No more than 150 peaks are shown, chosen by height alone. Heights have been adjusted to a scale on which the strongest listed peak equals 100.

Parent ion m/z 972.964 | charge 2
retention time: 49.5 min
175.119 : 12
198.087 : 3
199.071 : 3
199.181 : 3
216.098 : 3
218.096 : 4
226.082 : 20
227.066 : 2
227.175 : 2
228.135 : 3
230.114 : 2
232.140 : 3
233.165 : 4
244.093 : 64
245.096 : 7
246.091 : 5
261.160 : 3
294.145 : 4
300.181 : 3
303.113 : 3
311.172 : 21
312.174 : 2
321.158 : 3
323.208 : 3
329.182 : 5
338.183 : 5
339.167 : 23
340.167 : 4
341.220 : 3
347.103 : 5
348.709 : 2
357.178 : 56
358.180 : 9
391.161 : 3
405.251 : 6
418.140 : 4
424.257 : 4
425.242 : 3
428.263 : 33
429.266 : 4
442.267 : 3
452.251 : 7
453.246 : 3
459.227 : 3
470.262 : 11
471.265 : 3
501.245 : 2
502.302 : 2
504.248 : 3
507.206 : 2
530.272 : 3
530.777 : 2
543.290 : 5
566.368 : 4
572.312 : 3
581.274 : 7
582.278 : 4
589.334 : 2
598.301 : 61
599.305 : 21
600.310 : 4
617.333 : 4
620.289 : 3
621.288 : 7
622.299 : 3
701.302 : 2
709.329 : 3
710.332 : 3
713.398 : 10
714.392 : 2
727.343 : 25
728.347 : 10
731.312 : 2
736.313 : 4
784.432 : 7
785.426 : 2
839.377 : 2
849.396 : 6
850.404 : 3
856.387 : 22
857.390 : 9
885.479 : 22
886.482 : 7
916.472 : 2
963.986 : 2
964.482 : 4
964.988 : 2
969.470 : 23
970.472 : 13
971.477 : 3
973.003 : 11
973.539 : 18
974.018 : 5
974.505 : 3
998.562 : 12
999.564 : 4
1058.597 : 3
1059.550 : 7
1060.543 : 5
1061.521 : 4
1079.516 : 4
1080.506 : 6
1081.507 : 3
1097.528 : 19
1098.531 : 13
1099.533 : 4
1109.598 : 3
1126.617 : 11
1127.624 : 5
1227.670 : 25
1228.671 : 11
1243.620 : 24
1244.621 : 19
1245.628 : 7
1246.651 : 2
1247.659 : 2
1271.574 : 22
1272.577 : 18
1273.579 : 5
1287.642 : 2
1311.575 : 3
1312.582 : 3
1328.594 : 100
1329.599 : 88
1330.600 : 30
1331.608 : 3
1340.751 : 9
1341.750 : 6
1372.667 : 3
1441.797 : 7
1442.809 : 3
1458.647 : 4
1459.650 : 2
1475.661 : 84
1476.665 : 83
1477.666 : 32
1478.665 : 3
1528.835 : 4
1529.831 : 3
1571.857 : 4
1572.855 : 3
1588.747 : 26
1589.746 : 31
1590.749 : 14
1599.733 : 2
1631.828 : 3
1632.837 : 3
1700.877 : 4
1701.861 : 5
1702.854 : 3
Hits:
  ENILFGC[Propionamide]QLEEPYYR [0.90]
Theoretical neutral mass: 1943.9087 Da | Share of listed intensity explained: 69% | Backbone bonds with an ion: 13 of 14 | Organism: Homo sapiens
Assignments:
- 175.119: y1
- 338.183: y2
- 501.245: y3
- 598.301: y4
- 727.343: y5
- 856.387: y6
- 969.470: y7
- 1097.528: y8
- 1271.574: y9
- 1328.594: y10
- 1475.661: y11
- 1588.747: y12
- 244.093: b2
- 357.178: b3
- 470.262: b4
- 617.333: b5
- 321.158: y2-NH3
- 581.274: y4-NH3
- 709.329: y5-H2O
- 1079.516: y8-H2O
- 1080.506: y8-NH3
- 1311.575: y10-NH3
- 1458.647: y11-NH3
- 226.082: b2-H2O
- 227.066: b2-NH3
- 339.167: b3-H2O
- 452.251: b4-H2O
- 1589.746: b13-H2O
- 216.098: a2
- 329.182: a3
- 442.267: a4
- 589.334: a5
- 199.181: internal IL-CO
- 227.175: internal IL
- 228.135: internal NI
- 233.165: internal LF-CO
- 261.160: internal LF
- 303.113: internal C[Propionamide]Q
- 341.220: internal NIL
- 507.206: internal FGC[Propionamide]Q
- 245.096: b2 M+1
- 340.167: b3-H2O M+1
- 358.180: b3 M+1
- 471.265: b4 M+1
- 582.278: y4-NH3 M+1
- 599.305: y4 M+1
- 600.310: y4 M+2
- 728.347: y5 M+1
- 857.390: y6 M+1
- 970.472: y7 M+1
- 971.477: y7 M+2
- 1081.507: y8-NH3 M+1
- 1098.531: y8 M+1
- 1099.533: y8 M+2
- 1272.577: y9 M+1
- 1273.579: y9 M+2
- 1312.582: y10-NH3 M+1
- 1329.599: y10 M+1
- 1330.600: y10 M+2
- 1331.608: y10 M+3
- 1459.650: y11-NH3 M+1
- 1476.665: y11 M+1
- 1477.666: y11 M+2
- 1478.665: y11 M+3
- 1590.749: b13-H2O M+1

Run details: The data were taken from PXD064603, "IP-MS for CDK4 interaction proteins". Sample species: Homo sapiens. The sample: strain: HEK-293T; material: cells; genotype: Flag-CDK4 overexpression; treatment: anti-Flag immunoprecipitation; time: 48 h after transfection; extract: Flag M2-agarose pull-down, SDS-PAGE. Digested with trypsin. The fragmentation method was HCD, and the measurements were made on Orbitrap Fusion Lumos.